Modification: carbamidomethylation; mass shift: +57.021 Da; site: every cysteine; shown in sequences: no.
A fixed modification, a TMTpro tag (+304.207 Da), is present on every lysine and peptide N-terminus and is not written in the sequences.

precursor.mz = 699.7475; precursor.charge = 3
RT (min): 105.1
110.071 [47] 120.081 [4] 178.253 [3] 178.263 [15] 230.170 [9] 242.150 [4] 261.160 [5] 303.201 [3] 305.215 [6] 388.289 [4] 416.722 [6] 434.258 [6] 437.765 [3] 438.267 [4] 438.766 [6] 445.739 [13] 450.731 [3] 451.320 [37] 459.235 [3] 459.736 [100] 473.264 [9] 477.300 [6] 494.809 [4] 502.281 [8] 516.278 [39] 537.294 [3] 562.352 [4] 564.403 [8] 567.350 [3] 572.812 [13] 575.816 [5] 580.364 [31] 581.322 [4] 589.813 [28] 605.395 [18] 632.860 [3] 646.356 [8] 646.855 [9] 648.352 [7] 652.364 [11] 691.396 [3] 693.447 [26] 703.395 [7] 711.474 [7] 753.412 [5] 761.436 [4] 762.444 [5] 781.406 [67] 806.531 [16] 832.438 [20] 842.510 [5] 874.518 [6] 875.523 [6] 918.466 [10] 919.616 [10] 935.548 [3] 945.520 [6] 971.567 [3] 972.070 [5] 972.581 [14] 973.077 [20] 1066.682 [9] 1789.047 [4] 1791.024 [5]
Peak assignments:
451.320 → y1 +K
580.364 → y2 +E
693.447 → y3 +I
806.531 → y4 +L
919.616 → y5 +L
1066.682 → y6 +F
434.258 → b1 +E
581.322 → b2 +F
652.364 → b3 +A
781.406 → b4 +E
918.466 → b5 +H
459.736 → b5 2+
516.278 → b6 2+ +I
589.813 → b7 2+ +F
646.356 → b8 2+ +L
562.352 → y2-H2O
450.731 → b5-H2O 2+
753.412 → a4
261.160 → int. IF
110.071 → imm. H
120.081 → imm. F
305.215 → whole tag
646.855 → b8 2+ iso1
Hits:
1. EFAEHIFLLIEK (confident, 99%)
Modified residues: only the fixed ones | Elemental formula: C88[13C]14H159N17[15N]4O25 | Monoisotopic mass: 2096.2167 Da | Precursor error: +1.9 ppm | Bond coverage: 11 of 11 | Protein: N-acylneuraminate cytidylyltransferase (Cmas, Q99KK2) | Residues: 414-425 | Taxon: Mus musculus | Order not shown by the fragments: none
Probable second peptide in the scan: ATPEEIQALMFLK/3 at m/z 700.41, with b2 477.300, y2 564.403, b4 703.395, y3 711.474, b5 832.438, y4 842.510, b6 945.520

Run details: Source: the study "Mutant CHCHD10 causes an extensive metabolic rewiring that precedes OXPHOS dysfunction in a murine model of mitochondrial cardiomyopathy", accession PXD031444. In terms of species, the sample is from Mus musculus. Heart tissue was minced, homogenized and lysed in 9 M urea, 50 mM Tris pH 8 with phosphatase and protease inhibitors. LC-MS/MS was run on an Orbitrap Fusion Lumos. Sample details: material: heart. Protease used: trypsin. Note that the data were acquired on Orbitrap Fusion Lumos with HCD fragmentation.